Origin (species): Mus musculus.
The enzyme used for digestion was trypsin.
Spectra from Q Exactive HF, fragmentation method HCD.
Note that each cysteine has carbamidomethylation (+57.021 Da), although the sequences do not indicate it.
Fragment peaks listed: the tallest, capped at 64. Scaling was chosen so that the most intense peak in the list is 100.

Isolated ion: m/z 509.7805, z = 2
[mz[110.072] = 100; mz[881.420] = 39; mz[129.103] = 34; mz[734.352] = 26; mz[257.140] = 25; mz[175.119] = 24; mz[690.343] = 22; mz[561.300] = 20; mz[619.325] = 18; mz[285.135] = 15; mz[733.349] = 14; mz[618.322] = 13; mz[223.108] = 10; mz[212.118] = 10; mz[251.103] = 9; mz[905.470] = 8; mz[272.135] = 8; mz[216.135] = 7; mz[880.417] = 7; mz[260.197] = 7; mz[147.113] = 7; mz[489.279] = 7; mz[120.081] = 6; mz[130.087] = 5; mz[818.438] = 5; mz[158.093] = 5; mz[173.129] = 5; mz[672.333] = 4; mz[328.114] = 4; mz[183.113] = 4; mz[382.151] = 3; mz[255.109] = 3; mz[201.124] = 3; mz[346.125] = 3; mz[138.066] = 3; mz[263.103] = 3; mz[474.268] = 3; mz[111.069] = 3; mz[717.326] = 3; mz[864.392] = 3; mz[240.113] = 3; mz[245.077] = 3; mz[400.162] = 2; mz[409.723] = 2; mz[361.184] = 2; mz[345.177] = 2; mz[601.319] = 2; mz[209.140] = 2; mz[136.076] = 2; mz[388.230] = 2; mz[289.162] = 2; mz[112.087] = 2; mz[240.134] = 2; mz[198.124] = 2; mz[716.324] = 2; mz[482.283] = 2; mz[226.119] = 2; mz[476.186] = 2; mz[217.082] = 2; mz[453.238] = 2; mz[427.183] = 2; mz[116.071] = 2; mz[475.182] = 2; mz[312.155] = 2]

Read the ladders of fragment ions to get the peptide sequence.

Precursor: m/z 509.7805; charge: 2+; neutral mass: 1017.546 Da.

y ladder, read from the C-terminal end, beginning with water plus a proton (19.018):
y1 175.119: +156.101 = R
y 361.184: +186.065 = a mass that would fit W, or A + D, or E + G
y 474.268: +113.084 = L/I
y 561.300: +87.032 = S
y 690.343: +129.043 = E
y 818.438: +128.095 = K
y 905.470: +87.032 = S
From the last y ion up to MH+: 113.08 = L/I

So far the sequence reads LSKESL(186.065 Da)R, with masses in place of the unread parts. Leu and Ile weigh the same, so both are written L.

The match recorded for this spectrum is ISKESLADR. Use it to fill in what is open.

AD weighs 186.064, for the gap of 186.065.
The peptide's calculated mass is 1017.545 Da.

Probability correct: 0.99
Assigned peaks: 112.087 = imm R-NH3, 158.093 = y1-NH3+, 173.129 = a2+, 175.119 = y1+, 183.113 = b2-H2O+, 201.124 = b2+, 272.135 = y2-H2O+, 345.177 = internal SKE, 361.184 = y3+, 409.723 = y7++, 453.238 = y8++, 474.268 = y4+, 561.300 = y5+, 672.333 = y6-H2O+, 690.343 = y6+, 818.438 = y7+, 905.470 = y8+
Probable second peptide in the scan: HFDETVNR (2+, m/z 509.24): 285.135 = b2+, 289.162 = y2+, 388.230 = y3+, 400.162 = b3+, 489.279 = y4+, 618.322 = y5+, 733.349 = y6+, 880.417 = y7+